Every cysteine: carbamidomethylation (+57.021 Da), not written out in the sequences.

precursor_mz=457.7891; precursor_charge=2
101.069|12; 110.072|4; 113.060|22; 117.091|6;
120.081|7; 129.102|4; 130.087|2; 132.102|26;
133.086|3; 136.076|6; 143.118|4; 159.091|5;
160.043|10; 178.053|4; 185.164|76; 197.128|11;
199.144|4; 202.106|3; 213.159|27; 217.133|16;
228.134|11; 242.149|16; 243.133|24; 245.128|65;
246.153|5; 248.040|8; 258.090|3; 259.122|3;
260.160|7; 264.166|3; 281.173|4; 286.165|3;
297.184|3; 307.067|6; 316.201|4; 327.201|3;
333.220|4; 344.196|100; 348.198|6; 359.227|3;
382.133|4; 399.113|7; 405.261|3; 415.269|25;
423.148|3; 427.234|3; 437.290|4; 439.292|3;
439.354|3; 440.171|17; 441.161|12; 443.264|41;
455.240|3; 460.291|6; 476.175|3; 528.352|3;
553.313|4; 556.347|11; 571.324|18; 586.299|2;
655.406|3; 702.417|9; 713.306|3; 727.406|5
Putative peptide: LVPFVVQL (confidence 0.95)
Mods: none | Calculated monoisotopic mass: 913.5637 Da | Backbone bonds with an ion: 4 of 7 | Protein: Apolipoprotein A-IV (Apoa4, P06728) | Organism: Mus musculus | Neutral mass: 913.564 Da | Stretches of unproven order: L1-V2, P3-V5
Fragment assignments: {"120.081": "imm(F)", "132.102": "y1", "185.164": "a2", "213.159": "b2", "242.149": "y2-H2O", "243.133": "y2-NH3", "260.160": "y2", "327.201": "int(VVQ)", "344.196": "int(VPF)", "359.227": "y3", "443.264": "int(VPFV)", "528.352": "a5", "556.347": "b5", "571.324": "int(PFVVQ)", "702.417": "y6"}

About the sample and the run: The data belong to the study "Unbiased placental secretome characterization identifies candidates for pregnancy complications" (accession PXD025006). The biological source of the sample is Mus musculus. The digesting enzyme was trypsin. Mass spectrometer: Q Exactive.